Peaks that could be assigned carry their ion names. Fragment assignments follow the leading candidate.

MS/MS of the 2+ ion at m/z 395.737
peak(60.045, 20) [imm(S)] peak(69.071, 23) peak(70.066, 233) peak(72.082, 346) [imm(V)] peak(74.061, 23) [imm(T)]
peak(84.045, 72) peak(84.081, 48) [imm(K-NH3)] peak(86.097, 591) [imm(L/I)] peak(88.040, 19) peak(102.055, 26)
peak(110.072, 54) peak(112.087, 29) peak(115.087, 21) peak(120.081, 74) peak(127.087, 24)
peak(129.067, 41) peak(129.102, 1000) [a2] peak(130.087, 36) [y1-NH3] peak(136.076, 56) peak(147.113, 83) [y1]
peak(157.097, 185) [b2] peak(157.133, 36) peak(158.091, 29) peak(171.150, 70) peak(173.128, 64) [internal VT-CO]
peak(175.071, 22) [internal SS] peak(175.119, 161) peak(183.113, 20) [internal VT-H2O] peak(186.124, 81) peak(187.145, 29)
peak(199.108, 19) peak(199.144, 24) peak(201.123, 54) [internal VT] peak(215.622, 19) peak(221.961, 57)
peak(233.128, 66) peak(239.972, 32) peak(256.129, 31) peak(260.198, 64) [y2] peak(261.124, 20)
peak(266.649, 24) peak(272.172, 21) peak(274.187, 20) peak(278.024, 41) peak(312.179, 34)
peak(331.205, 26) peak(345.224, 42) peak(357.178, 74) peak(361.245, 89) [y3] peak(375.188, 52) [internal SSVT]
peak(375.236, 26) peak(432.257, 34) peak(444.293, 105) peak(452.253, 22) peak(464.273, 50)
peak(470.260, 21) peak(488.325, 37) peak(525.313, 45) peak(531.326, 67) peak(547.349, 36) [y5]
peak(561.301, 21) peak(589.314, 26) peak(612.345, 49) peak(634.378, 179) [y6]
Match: GVSSVTLK (confidence 0.99)
Intensity explained: 58%
Bond coverage: 5 of 7
Protein: DUF4236 domain-containing protein (FRAAL0361, Q0RTR1)
Position in protein: 22-29
Taxon: Frankia alni
Observed mass: 789.459 Da
Order not fixed by the main ion series: G1-V2, S4-V5

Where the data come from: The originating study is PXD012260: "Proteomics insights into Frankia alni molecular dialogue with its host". Sample origin: Frankia alni ACN14a. The sample was digested using trypsin. Spectrometer: Q Exactive.